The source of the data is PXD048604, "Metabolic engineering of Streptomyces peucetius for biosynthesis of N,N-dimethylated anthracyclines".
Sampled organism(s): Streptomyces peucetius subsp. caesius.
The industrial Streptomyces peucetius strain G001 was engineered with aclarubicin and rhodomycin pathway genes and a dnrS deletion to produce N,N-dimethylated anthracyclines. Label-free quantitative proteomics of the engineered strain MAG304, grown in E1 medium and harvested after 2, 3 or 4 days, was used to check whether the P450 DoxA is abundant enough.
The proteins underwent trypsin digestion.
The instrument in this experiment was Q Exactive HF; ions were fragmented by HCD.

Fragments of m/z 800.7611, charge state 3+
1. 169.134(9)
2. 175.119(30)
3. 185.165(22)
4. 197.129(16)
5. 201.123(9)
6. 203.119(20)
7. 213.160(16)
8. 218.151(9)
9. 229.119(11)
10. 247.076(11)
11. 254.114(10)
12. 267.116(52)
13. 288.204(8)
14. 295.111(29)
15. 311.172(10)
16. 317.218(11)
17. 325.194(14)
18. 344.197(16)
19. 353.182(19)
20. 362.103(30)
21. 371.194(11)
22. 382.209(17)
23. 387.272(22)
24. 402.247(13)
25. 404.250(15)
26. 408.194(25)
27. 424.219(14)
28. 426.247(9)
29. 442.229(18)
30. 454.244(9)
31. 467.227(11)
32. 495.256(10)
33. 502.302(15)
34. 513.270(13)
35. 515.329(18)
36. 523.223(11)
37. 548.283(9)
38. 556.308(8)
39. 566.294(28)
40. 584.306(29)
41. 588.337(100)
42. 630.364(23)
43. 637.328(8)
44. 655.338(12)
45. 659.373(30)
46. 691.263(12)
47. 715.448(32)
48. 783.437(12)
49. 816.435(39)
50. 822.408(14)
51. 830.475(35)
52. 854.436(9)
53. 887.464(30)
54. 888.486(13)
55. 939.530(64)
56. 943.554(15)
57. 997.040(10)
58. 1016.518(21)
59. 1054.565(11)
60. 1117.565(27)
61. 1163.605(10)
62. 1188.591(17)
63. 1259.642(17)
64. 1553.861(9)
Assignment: M(ox)FLDPARPGVEDLIDSIIAGVR
Match probability: 90%
Calculated monoisotopic mass: 2399.2519 Da; Mass error: +4.0 ppm; Explained intensity: 29%; Bond coverage: 10 of 21; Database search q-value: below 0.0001; Observed mass: 2399.261 Da
Annotated peaks:
1. 169.134(9) [unassigned]
2. 175.119(30) [y1]
3. 185.165(22) [unassigned]
4. 197.129(16) [unassigned]
5. 201.123(9) [unassigned]
6. 203.119(20) [unassigned]
7. 213.160(16) [unassigned]
8. 218.151(9) [unassigned]
9. 229.119(11) [unassigned]
10. 247.076(11) [unassigned]
11. 254.114(10) [unassigned]
12. 267.116(52) [a2]
13. 288.204(8) [unassigned]
14. 295.111(29) [b2]
15. 311.172(10) [unassigned]
16. 317.218(11) [unassigned]
17. 325.194(14) [unassigned]
18. 344.197(16) [b3-64]
19. 353.182(19) [unassigned]
20. 362.103(30) [unassigned]
21. 371.194(11) [unassigned]
22. 382.209(17) [unassigned]
23. 387.272(22) [unassigned]
24. 402.247(13) [y4]
25. 404.250(15) [unassigned]
26. 408.194(25) [b3]
27. 424.219(14) [unassigned]
28. 426.247(9) [unassigned]
29. 442.229(18) [unassigned]
30. 454.244(9) [unassigned]
31. 467.227(11) [unassigned]
32. 495.256(10) [unassigned]
33. 502.302(15) [unassigned]
34. 513.270(13) [unassigned]
35. 515.329(18) [y5]
36. 523.223(11) [b4]
37. 548.283(9) [unassigned]
38. 556.308(8) [unassigned]
39. 566.294(28) [unassigned]
40. 584.306(29) [unassigned]
41. 588.337(100) [unassigned]
42. 630.364(23) [unassigned]
43. 637.328(8) [unassigned]
44. 655.338(12) [unassigned]
45. 659.373(30) [unassigned]
46. 691.263(12) [unassigned]
47. 715.448(32) [y7]
48. 783.437(12) [unassigned]
49. 816.435(39) [unassigned]
50. 822.408(14) [unassigned]
51. 830.475(35) [y8]
52. 854.436(9) [unassigned]
53. 887.464(30) [unassigned]
54. 888.486(13) [unassigned]
55. 939.530(64) [y18^2]
56. 943.554(15) [y9]
57. 997.040(10) [y19^2]
58. 1016.518(21) [unassigned]
59. 1054.565(11) [unassigned]
60. 1117.565(27) [unassigned]
61. 1163.605(10) [unassigned]
62. 1188.591(17) [unassigned]
63. 1259.642(17) [unassigned]
64. 1553.861(9) [y15]
Probable co-eluting peptide: MDDLDTPVWAAATEAWQDVLR, charge 3, m/z 801.72; its peaks: 247.076 is b2 | 288.204 is y2 | 362.103 is b3 | 387.272 is y3 | 502.302 is y4 | 691.263 is b6 | 816.435 is y6 | 1016.518 is y8 | 1117.565 is y9 | 1259.642 is y11